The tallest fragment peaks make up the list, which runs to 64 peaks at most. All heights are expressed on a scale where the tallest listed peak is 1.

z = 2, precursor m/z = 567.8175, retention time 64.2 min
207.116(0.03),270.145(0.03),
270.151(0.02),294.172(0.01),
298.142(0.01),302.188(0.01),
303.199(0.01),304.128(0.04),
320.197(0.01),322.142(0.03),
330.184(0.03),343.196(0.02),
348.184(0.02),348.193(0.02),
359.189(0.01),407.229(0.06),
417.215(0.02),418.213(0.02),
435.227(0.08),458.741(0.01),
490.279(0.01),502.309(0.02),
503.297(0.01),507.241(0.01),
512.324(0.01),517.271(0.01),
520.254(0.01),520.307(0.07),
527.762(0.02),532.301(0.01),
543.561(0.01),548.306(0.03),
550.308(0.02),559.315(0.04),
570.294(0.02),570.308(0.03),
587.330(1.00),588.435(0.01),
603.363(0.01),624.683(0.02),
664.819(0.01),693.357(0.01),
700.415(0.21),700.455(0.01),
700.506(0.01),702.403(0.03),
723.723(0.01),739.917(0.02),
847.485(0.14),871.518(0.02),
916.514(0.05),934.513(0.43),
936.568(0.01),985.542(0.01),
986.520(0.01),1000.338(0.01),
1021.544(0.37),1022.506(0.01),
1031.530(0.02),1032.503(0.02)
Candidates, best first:
  VTSFLRQQR: uncertain
Observed mass: 1133.620 Da
Assignments: y4 = 587.330; y7 = 934.513; y5 = 700.415; y6 = 847.485; b4 = 435.227; a5 = 520.307; a4 = 407.229; y7-H2O = 916.514; parent-NH3^2+ = 559.315; b5 = 548.306; b3-H2O = 270.145; y4-NH3 = 570.308; b4-H2O = 417.215; int(SFL) = 348.193; y4^2+ = 294.172

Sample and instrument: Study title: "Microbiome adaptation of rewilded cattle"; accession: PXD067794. Organism: Bos taurus. Sample details: material: feces; setting: rewilded free-ranging herd, forest and coastal foraging; extract: microbial cell protein, in-gel tryptic digest. Digestion of the proteins employed trypsin. Instrument: timsTOF Pro.